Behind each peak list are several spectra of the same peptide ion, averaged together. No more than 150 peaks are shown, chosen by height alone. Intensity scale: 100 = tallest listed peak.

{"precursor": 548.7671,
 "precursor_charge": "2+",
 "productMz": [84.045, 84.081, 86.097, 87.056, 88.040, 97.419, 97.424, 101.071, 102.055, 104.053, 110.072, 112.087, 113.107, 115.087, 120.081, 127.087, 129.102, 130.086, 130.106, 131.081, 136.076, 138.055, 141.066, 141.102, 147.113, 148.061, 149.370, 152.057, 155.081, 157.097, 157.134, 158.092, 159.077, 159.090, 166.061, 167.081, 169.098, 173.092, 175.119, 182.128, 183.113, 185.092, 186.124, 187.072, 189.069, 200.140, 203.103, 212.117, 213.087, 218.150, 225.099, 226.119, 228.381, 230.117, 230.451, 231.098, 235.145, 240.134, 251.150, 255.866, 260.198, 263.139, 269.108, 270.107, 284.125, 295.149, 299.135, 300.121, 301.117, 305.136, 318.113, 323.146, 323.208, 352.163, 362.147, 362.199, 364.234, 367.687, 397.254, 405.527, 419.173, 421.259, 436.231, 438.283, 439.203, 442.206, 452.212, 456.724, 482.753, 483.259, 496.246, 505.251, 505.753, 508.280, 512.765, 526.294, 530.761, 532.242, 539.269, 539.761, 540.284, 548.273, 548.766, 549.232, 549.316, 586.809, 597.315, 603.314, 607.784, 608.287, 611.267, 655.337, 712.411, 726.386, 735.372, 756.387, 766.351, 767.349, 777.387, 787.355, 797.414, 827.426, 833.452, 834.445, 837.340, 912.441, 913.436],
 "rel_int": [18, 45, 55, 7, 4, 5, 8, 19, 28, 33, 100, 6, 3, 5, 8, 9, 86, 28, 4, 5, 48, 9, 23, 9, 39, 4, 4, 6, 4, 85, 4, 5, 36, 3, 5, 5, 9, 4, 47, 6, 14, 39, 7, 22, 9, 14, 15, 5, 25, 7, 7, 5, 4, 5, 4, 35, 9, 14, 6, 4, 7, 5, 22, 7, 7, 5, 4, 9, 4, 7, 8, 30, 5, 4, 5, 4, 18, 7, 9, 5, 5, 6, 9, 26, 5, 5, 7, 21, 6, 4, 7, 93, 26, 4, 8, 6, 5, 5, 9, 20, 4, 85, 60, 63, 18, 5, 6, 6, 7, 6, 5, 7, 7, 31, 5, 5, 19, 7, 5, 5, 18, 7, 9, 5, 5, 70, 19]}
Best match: SPN(+0.98)AAEEHLK [0.99]
PTMs: deamidation on N3
Calculated monoisotopic mass: 1095.5197 Da
Source protein: LexA repressor (lexA, P0A7C2)
Position in protein: 39-48
Ion assignments: E-H2O immonium 84.045, K-NH3 immonium 84.081, L/I immonium 86.097, E immonium 102.055, H immonium 110.072, y1-H2O 129.102, y1-NH3 130.086, y1-H2O iso1 130.106, y1 147.113, a2 157.097, b2-H2O 167.081, b2 185.092, y2 260.198, PN(+0.98)A internal 284.125, b3 300.121, y3 397.254, b8(2+) 419.173, y8(2+) 456.724, y9-H2O(2+) 496.246, y9(2+) 505.251, y9(2+) iso1 505.753, y4-H2O 508.280, y4 526.294, p-H2O(2+) 539.761, p(2+) 548.766, y5 655.337, y6 726.386, y7 797.414, b8 837.340, y8 912.441, y8 iso1 913.436

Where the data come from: Source species: Escherichia coli. Fragmentation method: HCD.